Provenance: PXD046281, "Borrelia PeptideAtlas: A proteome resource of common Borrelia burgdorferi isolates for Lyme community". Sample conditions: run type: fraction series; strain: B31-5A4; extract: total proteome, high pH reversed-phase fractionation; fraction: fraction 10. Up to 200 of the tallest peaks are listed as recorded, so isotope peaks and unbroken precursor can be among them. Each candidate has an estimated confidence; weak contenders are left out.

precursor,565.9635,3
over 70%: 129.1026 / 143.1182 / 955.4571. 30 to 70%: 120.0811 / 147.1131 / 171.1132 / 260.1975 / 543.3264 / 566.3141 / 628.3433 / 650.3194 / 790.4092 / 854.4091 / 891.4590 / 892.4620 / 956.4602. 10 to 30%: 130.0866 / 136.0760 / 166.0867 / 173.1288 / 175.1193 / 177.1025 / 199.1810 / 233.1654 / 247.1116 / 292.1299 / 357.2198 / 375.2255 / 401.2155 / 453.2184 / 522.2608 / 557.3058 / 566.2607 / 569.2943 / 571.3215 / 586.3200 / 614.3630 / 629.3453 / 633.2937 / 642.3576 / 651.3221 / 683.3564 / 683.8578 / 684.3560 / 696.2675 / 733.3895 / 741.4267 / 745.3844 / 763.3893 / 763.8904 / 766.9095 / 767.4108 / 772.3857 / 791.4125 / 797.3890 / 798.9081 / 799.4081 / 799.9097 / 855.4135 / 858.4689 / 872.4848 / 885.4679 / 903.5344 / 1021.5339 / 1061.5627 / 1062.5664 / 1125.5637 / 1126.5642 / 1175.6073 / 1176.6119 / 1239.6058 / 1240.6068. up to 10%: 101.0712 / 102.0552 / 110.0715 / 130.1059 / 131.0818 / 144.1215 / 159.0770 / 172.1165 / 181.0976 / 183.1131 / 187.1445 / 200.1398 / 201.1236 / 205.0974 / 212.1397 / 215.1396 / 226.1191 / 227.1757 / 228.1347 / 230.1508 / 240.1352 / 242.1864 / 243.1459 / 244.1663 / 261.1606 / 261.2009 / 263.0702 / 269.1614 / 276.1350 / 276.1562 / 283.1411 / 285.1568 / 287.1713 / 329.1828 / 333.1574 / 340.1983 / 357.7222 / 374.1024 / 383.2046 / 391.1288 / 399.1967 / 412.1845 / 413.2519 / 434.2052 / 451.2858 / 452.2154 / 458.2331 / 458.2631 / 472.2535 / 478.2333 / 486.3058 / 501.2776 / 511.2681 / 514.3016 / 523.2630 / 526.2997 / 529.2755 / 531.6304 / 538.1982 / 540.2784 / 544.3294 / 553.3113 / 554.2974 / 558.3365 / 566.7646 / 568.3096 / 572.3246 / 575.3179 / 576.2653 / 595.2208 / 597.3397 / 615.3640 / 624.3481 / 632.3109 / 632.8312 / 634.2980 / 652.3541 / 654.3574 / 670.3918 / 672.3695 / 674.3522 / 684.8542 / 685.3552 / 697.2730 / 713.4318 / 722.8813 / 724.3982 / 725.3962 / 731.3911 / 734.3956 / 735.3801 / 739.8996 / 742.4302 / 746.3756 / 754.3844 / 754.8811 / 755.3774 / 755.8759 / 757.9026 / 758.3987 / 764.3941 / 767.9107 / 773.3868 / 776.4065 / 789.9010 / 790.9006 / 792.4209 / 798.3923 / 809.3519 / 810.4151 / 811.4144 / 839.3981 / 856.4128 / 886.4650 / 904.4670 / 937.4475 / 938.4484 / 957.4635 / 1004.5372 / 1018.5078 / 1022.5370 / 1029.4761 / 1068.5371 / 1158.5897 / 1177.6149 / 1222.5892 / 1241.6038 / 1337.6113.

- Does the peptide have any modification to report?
  Yes, this peptide has oxidation on M13.

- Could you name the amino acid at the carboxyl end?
  Lysine, i.e. K.

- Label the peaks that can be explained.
  147.1131 y1+ | 260.1975 y2+ | 375.2255 y3+ | 522.2608 y4+ | 650.3194 y5+ | 797.3890 y6+ | 399.1967 y6++ | 854.4091 y7+ | 955.4571 y8+ | 478.2333 y8++ | 1068.5371 y9+ | 1125.5637 y10+ | 1239.6058 y11+ | 763.3893 y14++ | 798.9081 y15++ | 171.1132 b2+ | 228.1347 b3+ | 329.1828 b4+ | 571.3215 b6+ | 628.3433 b7+ | 741.4267 b8+ | 129.1026 y1-H2O+ | 130.0866 y1-NH3+ | 242.1864 y2-H2O+ | 357.2198 y3-H2O+ | 458.2631 y4-CH4SO+ | 586.3200 y5-CH4SO+ | 632.3109 y5-H2O+ | 633.2937 y5-NH3+ | 733.3895 y6-CH4SO+ | 790.4092 y7-CH4SO+ | 891.4590 y8-CH4SO+ | 937.4475 y8-H2O+ | 1004.5372 y9-CH4SO+ | 1061.5627 y10-CH4SO+ | 1175.6073 y11-CH4SO+ | 1222.5892 y11-NH3+ | 731.3911 y14-CH4SO++ | 754.3844 y14-H2O++ | 754.8811 y14-NH3++ | 766.9095 y15-CH4SO++ | 789.9010 y15-H2O++ | 553.3113 b6-H2O+ | 554.2974 b6-NH3+ | 724.3982 b8-NH3+ | 143.1182 a2+ | 200.1398 a3+ | 543.3264 a6+ | 713.4318 a8+ | 131.0818 internal-GT-CO | 159.0770 internal-GT | 177.1025 internal-GF-CO | 187.1445 internal-IT-CO | 205.0974 internal-GF | 212.1397 internal-TK-H2O | 215.1396 internal-IT | 230.1508 internal-TK | 243.1459 internal-KN | 263.0702 internal-M[Oxidation]D | 269.1614 internal-GTK-H2O | 276.1350 internal-FQ | 285.1568 internal-NGI | 287.1713 internal-GTK | 333.1574 internal-GFQ | 391.1288 internal-QM[Oxidation]D | 401.2155 internal-GTKN | 413.2519 internal-KNGI | 434.2052 internal-TGFQ | 538.1982 internal-FQM[Oxidation]D | 101.0712 immonium Q | 120.0811 immonium F | 130.1059 y1-H2O+ isotope | 144.1215 a2+ isotope | 172.1165 b2+ isotope | 261.2009 y2+ isotope | 523.2630 y4+ isotope | 544.3294 a6+ isotope | 572.3246 b6+ isotope | 629.3453 b7+ isotope | 634.2980 y5-NH3+ isotope | 651.3221 y5+ isotope | 725.3962 b8-NH3+ isotope | 734.3956 y6-CH4SO+ isotope | 742.4302 b8+ isotope | 755.3774 y14-NH3++ isotope | 755.8759 y14-NH3++ 2nd isotope | 763.8904 y14++ isotope | 764.3941 y14++ 2nd isotope | 767.4108 y15-CH4SO++ isotope | 767.9107 y15-CH4SO++ 2nd isotope | 791.4125 y7-CH4SO+ isotope | 792.4209 y7-CH4SO+ 2nd isotope | 798.3923 y6+ isotope | 799.4081 y15++ isotope | 799.9097 y15++ 2nd isotope | 855.4135 y7+ isotope | 856.4128 y7+ 2nd isotope | 892.4620 y8-CH4SO+ isotope | 938.4484 y8-H2O+ isotope | 956.4602 y8+ isotope | 957.4635 y8+ 2nd isotope | 1062.5664 y10-CH4SO+ isotope | 1126.5642 y10+ isotope | 1176.6119 y11-CH4SO+ isotope | 1177.6149 y11-CH4SO+ 2nd isotope | 1240.6068 y11+ isotope | 1241.6038 y11+ 2nd isotope

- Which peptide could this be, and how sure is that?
  VAGTKNGITGFQM[Oxidation]DIK, 99%

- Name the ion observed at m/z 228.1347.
  The peak at m/z 228.1347 comes from b3+, that is, the first 3 residues (VAG), charge 1+.

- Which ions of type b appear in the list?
  b2, b3, b4, b6, b7 and b8.

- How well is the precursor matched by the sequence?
  Calculated m/z: 565.9627; error: +1.5 ppm.

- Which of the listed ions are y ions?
  y1, y2, y3, y4, y5, y6, y7, y8, y9, y10, y11, y14 and y15.